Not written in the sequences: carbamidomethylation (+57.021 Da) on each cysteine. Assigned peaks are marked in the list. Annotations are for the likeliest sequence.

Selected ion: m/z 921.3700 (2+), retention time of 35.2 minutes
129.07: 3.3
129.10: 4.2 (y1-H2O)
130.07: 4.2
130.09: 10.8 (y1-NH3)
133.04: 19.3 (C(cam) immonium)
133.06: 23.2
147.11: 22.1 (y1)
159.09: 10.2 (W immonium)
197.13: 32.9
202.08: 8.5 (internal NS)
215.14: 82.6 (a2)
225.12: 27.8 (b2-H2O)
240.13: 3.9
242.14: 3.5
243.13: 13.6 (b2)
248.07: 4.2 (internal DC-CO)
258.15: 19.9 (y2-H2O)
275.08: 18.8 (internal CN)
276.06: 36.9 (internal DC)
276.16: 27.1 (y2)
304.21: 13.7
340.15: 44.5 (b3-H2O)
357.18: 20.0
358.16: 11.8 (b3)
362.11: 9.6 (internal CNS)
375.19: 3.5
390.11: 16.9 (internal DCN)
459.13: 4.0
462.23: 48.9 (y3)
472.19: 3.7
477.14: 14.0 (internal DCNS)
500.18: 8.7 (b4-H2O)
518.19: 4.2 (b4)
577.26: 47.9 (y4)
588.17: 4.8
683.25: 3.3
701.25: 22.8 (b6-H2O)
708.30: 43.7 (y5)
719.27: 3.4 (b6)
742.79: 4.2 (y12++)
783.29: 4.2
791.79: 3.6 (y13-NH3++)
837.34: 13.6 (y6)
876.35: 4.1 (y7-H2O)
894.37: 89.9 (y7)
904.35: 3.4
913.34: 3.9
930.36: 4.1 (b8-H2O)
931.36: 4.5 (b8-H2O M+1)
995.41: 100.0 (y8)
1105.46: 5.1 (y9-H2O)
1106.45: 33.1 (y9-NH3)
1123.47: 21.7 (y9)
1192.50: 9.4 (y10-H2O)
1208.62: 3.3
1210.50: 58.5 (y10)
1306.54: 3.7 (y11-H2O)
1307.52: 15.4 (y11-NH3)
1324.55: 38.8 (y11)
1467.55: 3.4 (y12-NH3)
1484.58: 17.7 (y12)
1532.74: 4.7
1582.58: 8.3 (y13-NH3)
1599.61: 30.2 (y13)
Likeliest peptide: EIDCNSQTGEMDWEK
Assignment confidence: near certain
Elemental formula: C74H112N20O31S2
Calculated mass: 1840.7244 Da
Error: +0.6 ppm
Matched intensity: 88%
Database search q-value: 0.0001
Protein match: Serine/threonine-protein kinase B (spkB, P74297)
Precursor neutral mass: 1840.725 Da
Order not fixed by the main ion series: E1-I2

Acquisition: Species of origin: Synechocystis sp. PCC 6803 substr. GT-I. Proteolysis was carried out with trypsin. Run on Q Exactive HF, fragmented with HCD.